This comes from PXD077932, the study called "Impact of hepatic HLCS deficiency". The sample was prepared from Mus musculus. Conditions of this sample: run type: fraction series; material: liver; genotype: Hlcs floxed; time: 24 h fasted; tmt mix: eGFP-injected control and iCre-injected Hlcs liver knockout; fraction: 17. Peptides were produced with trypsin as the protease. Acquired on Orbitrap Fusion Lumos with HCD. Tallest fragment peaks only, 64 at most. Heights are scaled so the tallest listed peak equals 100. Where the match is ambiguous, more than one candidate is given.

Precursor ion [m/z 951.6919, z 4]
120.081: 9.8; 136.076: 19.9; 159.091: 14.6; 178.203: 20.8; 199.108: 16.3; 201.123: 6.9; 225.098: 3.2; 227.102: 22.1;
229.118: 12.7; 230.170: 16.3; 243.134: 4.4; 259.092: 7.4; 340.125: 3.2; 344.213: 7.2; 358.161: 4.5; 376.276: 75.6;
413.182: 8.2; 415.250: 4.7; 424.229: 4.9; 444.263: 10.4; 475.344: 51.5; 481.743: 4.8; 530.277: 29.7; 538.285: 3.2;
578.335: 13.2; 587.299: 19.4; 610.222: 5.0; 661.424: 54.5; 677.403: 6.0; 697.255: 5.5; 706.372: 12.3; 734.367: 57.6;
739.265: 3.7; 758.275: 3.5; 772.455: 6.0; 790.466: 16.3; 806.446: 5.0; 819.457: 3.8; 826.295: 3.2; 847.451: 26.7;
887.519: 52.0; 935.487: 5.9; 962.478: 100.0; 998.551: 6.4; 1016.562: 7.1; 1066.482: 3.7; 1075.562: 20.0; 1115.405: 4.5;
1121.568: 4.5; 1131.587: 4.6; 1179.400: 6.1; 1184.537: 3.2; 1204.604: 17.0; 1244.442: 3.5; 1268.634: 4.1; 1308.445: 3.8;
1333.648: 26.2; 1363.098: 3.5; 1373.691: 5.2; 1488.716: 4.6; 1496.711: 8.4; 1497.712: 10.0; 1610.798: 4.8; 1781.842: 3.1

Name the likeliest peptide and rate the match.
  (+229.16)-NADGFIDLEEYIGDM(+15.99)YSHDGNADEPEWVK(+229.16) | high

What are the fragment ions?
mz,ion
962.478,b7
376.276,y1
734.367,b5
661.424,y3
887.519,y5
475.344,y2
530.277,b3
847.451,b6
1333.648,b10
227.102,int. EP
1075.562,b8
136.076,imm Y
587.299,b4
1204.604,b9
790.466,y4
199.108,int. EP-CO
230.170,tag ion
159.091,imm W
229.118,int. ID
706.372,a5
444.263,y5²⁺
1497.712,b11 13C
120.081,imm F
1496.711,b11
413.182,int. PEW
259.092,int. EE
344.213,b1
1016.562,y6
201.123,int. ID-CO
998.551,y6-H2O
772.455,y4-H2O
1373.691,y10
415.250,b2
1131.587,y7
1488.716,y11
358.161,int. DLE
243.134,int. LE
819.457,a6
225.098,int. SH
340.125,int. SHD
1781.842,b14

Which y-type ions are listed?
y1, y2, y3, y4, y5, y6, y7, y10 and y11.

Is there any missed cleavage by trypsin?
Zero.